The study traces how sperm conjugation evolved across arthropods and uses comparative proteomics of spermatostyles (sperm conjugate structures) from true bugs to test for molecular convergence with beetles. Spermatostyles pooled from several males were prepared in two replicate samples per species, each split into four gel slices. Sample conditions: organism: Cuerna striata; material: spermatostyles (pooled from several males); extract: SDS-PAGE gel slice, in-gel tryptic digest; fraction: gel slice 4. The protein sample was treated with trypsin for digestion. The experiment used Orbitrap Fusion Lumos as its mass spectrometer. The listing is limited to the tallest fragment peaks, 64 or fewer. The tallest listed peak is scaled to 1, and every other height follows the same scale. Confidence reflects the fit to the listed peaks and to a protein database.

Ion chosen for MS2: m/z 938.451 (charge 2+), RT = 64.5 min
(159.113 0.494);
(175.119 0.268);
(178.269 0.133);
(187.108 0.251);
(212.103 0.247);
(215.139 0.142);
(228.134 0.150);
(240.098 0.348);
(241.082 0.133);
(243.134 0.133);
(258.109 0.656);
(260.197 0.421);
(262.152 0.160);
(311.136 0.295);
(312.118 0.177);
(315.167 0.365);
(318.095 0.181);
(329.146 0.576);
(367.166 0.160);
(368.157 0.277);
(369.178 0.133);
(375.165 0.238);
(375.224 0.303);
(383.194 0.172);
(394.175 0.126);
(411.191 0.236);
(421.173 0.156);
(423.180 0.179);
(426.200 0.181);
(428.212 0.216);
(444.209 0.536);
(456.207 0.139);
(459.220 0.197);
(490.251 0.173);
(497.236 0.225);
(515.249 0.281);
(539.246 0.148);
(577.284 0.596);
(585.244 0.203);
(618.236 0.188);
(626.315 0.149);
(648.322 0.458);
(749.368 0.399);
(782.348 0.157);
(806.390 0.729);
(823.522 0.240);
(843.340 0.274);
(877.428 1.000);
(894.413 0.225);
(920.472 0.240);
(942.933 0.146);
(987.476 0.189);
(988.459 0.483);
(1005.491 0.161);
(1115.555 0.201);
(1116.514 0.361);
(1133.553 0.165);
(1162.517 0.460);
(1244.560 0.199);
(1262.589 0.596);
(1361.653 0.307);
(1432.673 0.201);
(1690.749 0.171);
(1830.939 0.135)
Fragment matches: y(2) +LK at 260.197, y(3) +D at 375.224, y(4) +D at 490.251, y(5) +S at 577.284, y(6) +A at 648.322, y(7) +T at 749.368, y(8) +G at 806.390, y(9) +A at 877.428, y(10) +Q at 1005.491, y(11) +Q at 1133.553, y(12) +E at 1262.589, y(13) +V at 1361.653, b(2) +SV at 187.108, b(3) +Q at 315.167, b(4) +E at 444.209, b(5) +A at 515.249, y(10)-H2O at 987.476, y(10)-NH3 at 988.459, y(11)-NH3 at 1116.514, b(4)-H2O at 426.200, b(5)-H2O at 497.236, a(2) at 159.113, VQ internal at 228.134, QE-H2O internal at 240.098, QE internal at 258.109, QEA-H2O internal at 311.136, SDD internal at 318.095, QEA internal at 329.146, VQEA internal at 428.212
Sequence: SVQEAVEQQAGTASDDLK
Probability correct: 99%
Runners-up: none found
Modified residues: none
Elemental formula: C76H126N22O33
Monoisotopic mass: 1874.8858 Da
Share of listed intensity explained: 62%
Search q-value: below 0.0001
Observed mass: 1874.887 Da
Order not fixed by the main ion series: S1-V2, L17-K18